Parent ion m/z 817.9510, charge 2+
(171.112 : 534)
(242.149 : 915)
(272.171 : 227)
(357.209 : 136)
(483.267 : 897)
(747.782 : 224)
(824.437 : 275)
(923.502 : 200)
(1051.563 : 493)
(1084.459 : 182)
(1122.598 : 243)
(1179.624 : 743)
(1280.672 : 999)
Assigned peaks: 171.112 (b2), 242.149 (b3), 272.171 (y2), 483.267 (y4), 824.437 (y7), 923.502 (y8), 1051.563 (y9), 1122.598 (y10), 1179.624 (y11), 1280.672 (y12)
Proposed peptides:
* VAALTGAQVNNLPNPR - 0.99
Theoretical neutral mass: 1633.8900 Da; Share of listed intensity explained: 91%; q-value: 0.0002

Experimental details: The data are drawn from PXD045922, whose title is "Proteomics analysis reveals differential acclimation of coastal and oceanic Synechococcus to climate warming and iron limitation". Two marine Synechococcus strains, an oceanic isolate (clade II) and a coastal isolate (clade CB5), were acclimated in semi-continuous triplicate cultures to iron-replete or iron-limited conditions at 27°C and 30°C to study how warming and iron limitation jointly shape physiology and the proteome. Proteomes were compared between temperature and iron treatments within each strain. Experimental condition: organism: Synechococcus sp; material: cells; medium: Aquil synthetic seawater. Proteolysis was carried out with trypsin. Spectrometer: Q Exactive.